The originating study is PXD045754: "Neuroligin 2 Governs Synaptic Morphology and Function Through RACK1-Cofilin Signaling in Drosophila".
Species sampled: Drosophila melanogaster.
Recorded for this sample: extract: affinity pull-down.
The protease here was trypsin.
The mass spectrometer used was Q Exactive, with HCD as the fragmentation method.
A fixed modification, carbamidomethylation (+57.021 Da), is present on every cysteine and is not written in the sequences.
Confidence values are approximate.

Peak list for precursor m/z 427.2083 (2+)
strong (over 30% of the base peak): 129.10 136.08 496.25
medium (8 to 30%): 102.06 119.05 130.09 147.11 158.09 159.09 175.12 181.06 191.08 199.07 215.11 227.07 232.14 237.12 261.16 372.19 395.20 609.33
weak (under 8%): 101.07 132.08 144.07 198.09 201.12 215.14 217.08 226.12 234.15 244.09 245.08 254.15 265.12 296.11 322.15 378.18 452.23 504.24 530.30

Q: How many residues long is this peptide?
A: Length: 7 residues.

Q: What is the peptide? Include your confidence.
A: EDITYGR
Confidence: confident

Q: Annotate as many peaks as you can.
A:
a1	102.06
imm. Y	136.08
y1-NH3	158.09
y1	175.12
y2-NH3	215.11
internal IT	215.14
a2	217.08
b2-H2O	227.07
y2	232.14
internal TY-CO	237.12
b2	245.08
internal TY	265.12
y3-NH3	378.18
y3	395.20
y4	496.25
y5	609.33